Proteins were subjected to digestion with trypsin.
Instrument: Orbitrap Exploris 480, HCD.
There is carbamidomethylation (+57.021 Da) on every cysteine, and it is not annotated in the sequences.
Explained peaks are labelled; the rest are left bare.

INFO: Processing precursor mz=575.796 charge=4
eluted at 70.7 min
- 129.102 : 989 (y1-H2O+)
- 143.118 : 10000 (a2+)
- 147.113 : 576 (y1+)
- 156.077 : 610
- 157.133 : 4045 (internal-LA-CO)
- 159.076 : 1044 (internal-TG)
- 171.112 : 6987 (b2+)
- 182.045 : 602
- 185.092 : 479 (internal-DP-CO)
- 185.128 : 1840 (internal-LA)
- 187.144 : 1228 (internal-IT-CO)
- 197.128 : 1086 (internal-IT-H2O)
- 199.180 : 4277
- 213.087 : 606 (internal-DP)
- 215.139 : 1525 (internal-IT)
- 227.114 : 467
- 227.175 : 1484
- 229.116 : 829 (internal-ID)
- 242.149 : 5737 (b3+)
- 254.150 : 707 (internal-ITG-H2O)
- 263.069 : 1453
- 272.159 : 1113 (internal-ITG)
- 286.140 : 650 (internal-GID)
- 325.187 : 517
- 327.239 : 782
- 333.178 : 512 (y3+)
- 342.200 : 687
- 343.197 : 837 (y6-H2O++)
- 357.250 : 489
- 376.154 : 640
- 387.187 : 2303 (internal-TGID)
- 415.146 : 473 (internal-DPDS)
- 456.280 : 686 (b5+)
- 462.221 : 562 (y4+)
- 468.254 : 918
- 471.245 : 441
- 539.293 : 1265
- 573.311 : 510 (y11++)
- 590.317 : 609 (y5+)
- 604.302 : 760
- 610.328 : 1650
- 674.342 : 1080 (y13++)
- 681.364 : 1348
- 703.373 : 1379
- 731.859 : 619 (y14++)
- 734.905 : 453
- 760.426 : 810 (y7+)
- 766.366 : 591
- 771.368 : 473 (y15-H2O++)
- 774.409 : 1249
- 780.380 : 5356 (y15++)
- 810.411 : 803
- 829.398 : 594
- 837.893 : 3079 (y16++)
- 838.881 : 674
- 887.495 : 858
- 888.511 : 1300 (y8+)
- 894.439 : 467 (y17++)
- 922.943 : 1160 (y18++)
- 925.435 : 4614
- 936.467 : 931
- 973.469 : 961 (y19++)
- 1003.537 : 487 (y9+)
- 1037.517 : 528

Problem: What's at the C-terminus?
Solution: K (lysine).

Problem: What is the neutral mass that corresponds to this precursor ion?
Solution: The value is 2299.155 Da, the product of (m/z − 1.00728) and 4.

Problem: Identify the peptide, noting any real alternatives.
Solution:
* GLAITGIDPDSDAADKGIKEGEK | almost certain, 99%
Looks chimeric with: LIDEAAAAAVAH, 2+, precursor 576.31. Ions: 156.077 y1+, 227.114 y2+, 227.175 b2+, 342.200 b3+, 468.254 y5+, 471.245 b4+, 539.293 y6+, 610.328 y7+, 681.364 y8+, 810.411 y9+, 925.435 y10+